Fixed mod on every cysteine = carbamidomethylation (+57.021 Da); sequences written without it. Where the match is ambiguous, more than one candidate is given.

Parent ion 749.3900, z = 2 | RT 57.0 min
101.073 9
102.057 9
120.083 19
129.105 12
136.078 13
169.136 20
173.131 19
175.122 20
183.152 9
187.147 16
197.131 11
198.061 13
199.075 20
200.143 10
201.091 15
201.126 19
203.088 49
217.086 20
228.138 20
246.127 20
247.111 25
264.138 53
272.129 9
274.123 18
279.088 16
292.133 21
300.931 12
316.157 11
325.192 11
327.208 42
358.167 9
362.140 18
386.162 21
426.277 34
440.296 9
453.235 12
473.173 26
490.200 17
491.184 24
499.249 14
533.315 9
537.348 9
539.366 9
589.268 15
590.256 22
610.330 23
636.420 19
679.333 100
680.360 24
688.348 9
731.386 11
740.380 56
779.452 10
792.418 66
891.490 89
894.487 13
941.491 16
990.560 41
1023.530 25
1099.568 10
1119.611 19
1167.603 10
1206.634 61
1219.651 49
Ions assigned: 175.122 -> y1 +R, 453.235 -> y3 +FM, 679.333 -> y5 +PE, 792.418 -> y6 +L, 891.490 -> y7 +V, 990.560 -> y8 +V, 1119.611 -> y9 +E, 1206.634 -> y10 +S, 292.133 -> b2 +QY, 274.123 -> b2-H2O, 362.140 -> b3-NH3, 490.200 -> b4-H2O, 491.184 -> b4-NH3, 589.268 -> b5-H2O, 590.256 -> b5-NH3, 101.073 -> a1, 264.138 -> a2, 740.380 -> prec-H2O 2+, 199.075 -> int. SE-H2O, 217.086 -> int. SE, 316.157 -> int. SEV, 102.057 -> imm(E), 120.083 -> imm(F), 136.078 -> imm(Y)
Leading candidate: QYSEVVLPEFMR
ID confidence: 0.90
Mods: none | Chemical formula: C68H104N16O20S | Bonds covered: 8 of 11 | From protein: ATP-dependent helicase/nuclease subunit A (addA, A0A291KE63) | Order taken from the database: Q1-Y2, P8-E9, F10-M11

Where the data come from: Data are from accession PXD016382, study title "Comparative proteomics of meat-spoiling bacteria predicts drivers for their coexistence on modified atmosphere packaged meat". Experimental condition: material: bacterial cells; medium: meat simulation medium; time: exponential growth phase. Protein cleavage by trypsin. Fragment spectra were generated by HCD and measured on Q Exactive HF-X.